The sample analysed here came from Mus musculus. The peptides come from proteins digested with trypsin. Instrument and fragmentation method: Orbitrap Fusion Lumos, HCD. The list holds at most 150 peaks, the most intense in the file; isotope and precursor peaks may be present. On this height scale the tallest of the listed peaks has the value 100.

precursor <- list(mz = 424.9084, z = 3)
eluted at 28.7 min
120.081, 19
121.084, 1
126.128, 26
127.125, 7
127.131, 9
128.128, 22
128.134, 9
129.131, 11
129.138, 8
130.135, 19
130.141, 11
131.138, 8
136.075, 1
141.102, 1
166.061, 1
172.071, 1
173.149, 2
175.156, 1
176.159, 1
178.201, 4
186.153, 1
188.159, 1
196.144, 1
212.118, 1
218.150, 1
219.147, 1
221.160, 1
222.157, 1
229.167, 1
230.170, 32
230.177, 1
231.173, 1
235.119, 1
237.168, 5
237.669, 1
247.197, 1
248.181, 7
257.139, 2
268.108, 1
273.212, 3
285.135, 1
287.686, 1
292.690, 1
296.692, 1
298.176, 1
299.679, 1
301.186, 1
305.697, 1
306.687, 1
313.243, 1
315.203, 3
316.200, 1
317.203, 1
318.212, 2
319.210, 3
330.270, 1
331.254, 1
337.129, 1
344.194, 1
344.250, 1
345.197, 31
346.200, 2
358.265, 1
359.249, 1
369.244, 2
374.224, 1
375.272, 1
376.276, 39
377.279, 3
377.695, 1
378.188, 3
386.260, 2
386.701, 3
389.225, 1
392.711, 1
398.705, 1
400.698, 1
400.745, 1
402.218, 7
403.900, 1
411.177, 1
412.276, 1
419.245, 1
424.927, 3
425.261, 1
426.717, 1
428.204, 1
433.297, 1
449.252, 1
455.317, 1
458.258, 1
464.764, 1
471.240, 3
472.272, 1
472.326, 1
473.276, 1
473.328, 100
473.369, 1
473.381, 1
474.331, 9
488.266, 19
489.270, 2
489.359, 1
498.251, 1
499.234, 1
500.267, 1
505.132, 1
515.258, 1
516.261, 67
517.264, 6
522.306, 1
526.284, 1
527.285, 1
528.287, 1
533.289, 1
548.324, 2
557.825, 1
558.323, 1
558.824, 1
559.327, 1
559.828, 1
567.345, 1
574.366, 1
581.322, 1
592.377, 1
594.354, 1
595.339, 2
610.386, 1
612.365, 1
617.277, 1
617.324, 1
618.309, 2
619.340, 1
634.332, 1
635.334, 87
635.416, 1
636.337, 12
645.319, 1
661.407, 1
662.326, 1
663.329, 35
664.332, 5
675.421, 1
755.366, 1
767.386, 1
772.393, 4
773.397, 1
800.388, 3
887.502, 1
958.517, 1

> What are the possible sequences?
{"[TMT6plex]-N[Deamidated]GNFHPK[TMT6plex]": 0.99}

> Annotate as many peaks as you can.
[(120.081, "F immonium"), (121.084, "F immonium M+1"), (126.128, "reporter ion"), (127.125, "reporter ion"), (127.131, "reporter ion"), (128.128, "reporter ion"), (128.134, "reporter ion"), (129.131, "reporter ion"), (129.138, "reporter ion"), (130.135, "reporter ion"), (130.141, "reporter ion"), (131.138, "reporter ion"), (172.071, "int(GN)"), (230.170, "intact tag"), (231.173, "intact tag M+1"), (235.119, "int(HP)"), (237.168, "y2^2+"), (237.669, "y2^2+ M+1"), (257.139, "int(FH-CO)"), (285.135, "int(FH)"), (305.697, "y3^2+"), (345.197, "b1"), (346.200, "b1 M+1"), (358.265, "y1-H2O"), (359.249, "y1-NH3"), (374.224, "a2"), (376.276, "y1"), (377.279, "y1 M+1"), (400.698, "b5^2+"), (402.218, "b2"), (455.317, "y2-H2O"), (464.764, "y6^2+"), (473.328, "y2"), (474.331, "y2 M+1"), (488.266, "a3"), (489.270, "a3 M+1"), (498.251, "b3-H2O"), (499.234, "b3-NH3"), (516.261, "b3"), (517.264, "b3 M+1"), (592.377, "y3-H2O"), (610.386, "y3"), (635.334, "a4"), (636.337, "a4 M+1"), (645.319, "b4-H2O"), (663.329, "b4"), (664.332, "b4 M+1"), (772.393, "a5"), (773.397, "a5 M+1"), (800.388, "b5")]

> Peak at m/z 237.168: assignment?
That's y2^2+ at m/z 237.168, in other words the last 2 residues (PK), charge 2+.

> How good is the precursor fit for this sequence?
The deviation from the calculated m/z of 424.9082 is +0.4 ppm.

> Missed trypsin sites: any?
None.

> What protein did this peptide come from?
Insulin-like growth factor-binding protein 4 (Igfbp4, P47879), residues 203 to 209.